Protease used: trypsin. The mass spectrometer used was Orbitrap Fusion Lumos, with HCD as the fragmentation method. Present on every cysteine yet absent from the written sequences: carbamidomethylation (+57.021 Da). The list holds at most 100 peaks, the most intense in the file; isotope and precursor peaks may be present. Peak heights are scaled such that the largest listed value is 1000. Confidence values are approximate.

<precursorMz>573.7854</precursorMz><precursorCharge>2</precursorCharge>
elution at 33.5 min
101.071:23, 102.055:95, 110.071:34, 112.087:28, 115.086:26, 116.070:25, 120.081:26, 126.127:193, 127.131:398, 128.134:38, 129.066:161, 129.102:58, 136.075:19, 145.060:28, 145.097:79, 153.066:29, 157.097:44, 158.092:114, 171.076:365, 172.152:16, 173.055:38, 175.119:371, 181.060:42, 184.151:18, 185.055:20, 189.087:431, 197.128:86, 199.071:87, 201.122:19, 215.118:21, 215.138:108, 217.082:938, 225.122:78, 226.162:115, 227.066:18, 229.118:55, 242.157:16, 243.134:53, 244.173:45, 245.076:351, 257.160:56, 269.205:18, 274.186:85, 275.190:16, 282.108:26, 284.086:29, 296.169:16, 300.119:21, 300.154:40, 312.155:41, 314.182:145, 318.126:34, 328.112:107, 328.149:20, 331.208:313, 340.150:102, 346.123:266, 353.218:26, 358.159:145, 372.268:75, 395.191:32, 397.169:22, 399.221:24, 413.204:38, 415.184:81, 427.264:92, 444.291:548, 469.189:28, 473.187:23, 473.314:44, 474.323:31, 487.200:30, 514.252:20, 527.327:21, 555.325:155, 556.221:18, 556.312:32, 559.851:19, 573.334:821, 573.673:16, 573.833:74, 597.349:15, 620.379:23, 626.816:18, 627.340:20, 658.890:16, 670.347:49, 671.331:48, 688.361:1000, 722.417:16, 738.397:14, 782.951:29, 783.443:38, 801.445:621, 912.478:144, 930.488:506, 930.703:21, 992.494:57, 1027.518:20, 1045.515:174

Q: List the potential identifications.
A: TDELDELGVR, 99%

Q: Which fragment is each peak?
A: imm(E) 102.055, imm(R-17) 112.087, internal GV-28 129.102, internal GV 157.097, y1-17 158.092, y1 175.119, a2 189.087, b2-18 199.071, internal LD-28 201.122, internal EL-28 215.138, b2 217.082, internal EL-18 225.122, internal DE-18 227.066, internal LD 229.118, internal EL 243.134, internal DE 245.076, y2-17 257.160, y2 274.186, y2 isotope 275.190, internal ELG 300.154, y3-17 314.182, a3 318.126, b3-18 328.112, y3 331.208, internal DEL-18 340.150, b3 346.123, internal DEL 358.159, internal ELGV 399.221, internal DELG 415.184, y4-17 427.264, y4 444.291, internal DELD 473.187, internal ELDE 487.200, y9-18^2 514.252, y5-18 555.325, b5-18 556.221, y5-17 556.312, y6-18 670.347, y6-17 671.331, y6 688.361, y7 801.445, y8-18 912.478, y8 930.488, y9 1045.515

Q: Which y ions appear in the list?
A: y1, y2, y3, y4, y6, y7, y8 and y9.

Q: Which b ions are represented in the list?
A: b2 and b3.

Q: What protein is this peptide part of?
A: Isoprenyl transferase (KCV87_14160, A0AA45LB72), residues 114 to 123.